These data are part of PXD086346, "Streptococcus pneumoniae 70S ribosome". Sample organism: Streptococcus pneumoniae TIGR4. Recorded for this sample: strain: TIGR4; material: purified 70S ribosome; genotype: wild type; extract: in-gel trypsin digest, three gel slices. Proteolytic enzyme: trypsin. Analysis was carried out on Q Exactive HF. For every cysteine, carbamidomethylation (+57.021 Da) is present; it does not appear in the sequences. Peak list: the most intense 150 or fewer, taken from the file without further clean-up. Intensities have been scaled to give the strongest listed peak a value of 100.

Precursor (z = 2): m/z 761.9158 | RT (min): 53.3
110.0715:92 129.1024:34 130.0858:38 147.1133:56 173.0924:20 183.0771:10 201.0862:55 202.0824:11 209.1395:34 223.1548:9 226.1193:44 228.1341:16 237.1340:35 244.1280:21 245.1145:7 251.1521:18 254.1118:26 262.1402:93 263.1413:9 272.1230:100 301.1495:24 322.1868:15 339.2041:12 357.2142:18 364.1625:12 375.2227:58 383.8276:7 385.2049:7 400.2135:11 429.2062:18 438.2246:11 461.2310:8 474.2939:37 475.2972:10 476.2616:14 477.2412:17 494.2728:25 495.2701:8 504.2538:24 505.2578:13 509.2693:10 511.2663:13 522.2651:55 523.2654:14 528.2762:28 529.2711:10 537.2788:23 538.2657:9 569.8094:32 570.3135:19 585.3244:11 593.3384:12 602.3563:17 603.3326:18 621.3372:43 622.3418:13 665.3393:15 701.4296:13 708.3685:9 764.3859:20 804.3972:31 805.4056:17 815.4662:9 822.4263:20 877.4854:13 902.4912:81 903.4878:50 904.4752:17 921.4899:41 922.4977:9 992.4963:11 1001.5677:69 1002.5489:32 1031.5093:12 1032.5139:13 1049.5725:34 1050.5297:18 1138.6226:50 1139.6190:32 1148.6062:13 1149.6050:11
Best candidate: EAAIHVSNVQVLDK - 99%
Formula: C66H111N19O22
Precursor mass error: +1.3 ppm
Intensity explained: 80%
Bond coverage: 12 of 13
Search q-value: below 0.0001
From protein: Large ribosomal subunit protein uL24 (rplX, P60629)
Position in protein: 60-73
Taxon: Streptococcus pneumoniae
Order not fixed by the main ion series: E1-A2
Ion assignments: b3 = 272.1230, y2 = 262.1402, immonium H = 110.0715, y8 = 902.4912, y9 = 1001.5677, y3 = 375.2227, y1 = 147.1133, b2 = 201.0862, b5 = 522.2651, y8 13C = 903.4878, y10 = 1138.6226, b6 = 621.3372, b9 = 921.4899, y1-NH3 = 130.0858, y4 = 474.2939, internal-HV = 237.1340, y1-H2O = 129.1024, internal-HV-CO = 209.1395, y10++ = 569.8094, y10 13C = 1139.6190, b8-H2O = 804.3972, b3-H2O = 254.1118, a5 = 494.2728, internal-VSN = 301.1495, b5-H2O = 504.2538, a3 = 244.1280, a2 = 173.0924, b8 = 822.4263, y10++ 13C = 570.3135, y3-H2O = 357.2142, b6-H2O = 603.3326, internal-IH = 251.1521, y5 = 602.3563, b8-H2O 13C = 805.4056, internal-VQ = 228.1341, internal-AIH = 322.1868, b5 13C = 523.2654, b6 13C = 622.3418, b11 = 1148.6062, y6 = 701.4296, b5-H2O 13C = 505.2578, b10-NH3 = 1032.5139, b10-H2O = 1031.5093, a6 = 593.3384, internal-SN = 202.0824, y5-NH3 = 585.3244, b11 13C = 1149.6050, b2-H2O = 183.0771, y4 13C = 475.2972, y7 = 815.4662, b9 13C = 922.4977, internal-IH-CO = 223.1548, y2 13C = 263.1413, b7 = 708.3685, b4 = 385.2049, y2-NH3 = 245.1145